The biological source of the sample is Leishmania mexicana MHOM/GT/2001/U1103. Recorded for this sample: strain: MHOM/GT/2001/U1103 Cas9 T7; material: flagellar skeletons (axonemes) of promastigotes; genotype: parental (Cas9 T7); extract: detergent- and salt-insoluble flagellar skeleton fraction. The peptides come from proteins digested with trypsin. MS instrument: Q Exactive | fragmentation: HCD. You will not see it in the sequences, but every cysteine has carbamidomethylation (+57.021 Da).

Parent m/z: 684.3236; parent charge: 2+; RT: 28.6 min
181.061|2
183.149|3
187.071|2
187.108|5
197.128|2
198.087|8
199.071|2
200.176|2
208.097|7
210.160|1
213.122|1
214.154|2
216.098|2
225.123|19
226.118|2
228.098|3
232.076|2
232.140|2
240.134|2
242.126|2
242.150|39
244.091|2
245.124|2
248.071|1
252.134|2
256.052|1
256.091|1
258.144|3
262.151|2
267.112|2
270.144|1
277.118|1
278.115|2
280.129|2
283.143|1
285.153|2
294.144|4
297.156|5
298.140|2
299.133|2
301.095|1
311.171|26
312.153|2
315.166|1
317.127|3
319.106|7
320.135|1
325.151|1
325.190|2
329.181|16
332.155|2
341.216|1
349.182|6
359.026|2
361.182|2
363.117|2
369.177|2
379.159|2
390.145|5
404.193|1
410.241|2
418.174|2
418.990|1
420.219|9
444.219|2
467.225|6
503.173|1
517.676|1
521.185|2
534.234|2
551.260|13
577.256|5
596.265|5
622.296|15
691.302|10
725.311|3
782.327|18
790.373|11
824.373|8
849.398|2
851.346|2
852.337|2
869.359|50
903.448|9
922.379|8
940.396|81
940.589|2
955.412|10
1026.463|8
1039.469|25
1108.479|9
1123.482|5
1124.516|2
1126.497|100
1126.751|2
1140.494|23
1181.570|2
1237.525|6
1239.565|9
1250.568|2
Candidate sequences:
#1 LQSVASCAMASSR: 99%
Monoisotopic mass: 1366.6333 Da
Intensity explained: 71%
Source protein: Glyceraldehyde-3-phosphate dehydrogenase-like protein (LMXM_34_4750, E9B703)
Protein positions: 206-218
Organism: Leishmania mexicana
Order not shown by the fragments: L1-Q2, S12-R13
Peak identities: 187.108 internal SV, 198.087 internal QS-H2O, 214.154 a2, 216.098 internal QS, 225.123 b2-NH3, 232.076 internal CA, 240.134 internal SVA-H2O, 242.150 b2, 245.124 y2-NH3, 248.071 internal SC, 258.144 internal SVA, 262.151 y2, 297.156 internal QSV-H2O, 301.095 internal ASC-H2O, 311.171 b3-H2O, 312.153 b3-NH3, 315.166 internal QSV, 319.106 internal ASC, 329.181 b3, 332.155 y3-NH3, 349.182 y3, 363.117 internal CAM, 390.145 internal ASCA, 410.241 b4-H2O, 418.174 internal VASC, 420.219 y4, 534.234 y5-NH3, 551.260 y5, 622.296 y6, 782.327 y7, 851.346 y8-H2O, 852.337 y8-NH3, 869.359 y8, 922.379 y9-H2O, 940.396 y9, 1039.469 y10, 1108.479 y11-H2O, 1126.497 y11, 1237.525 y12-NH3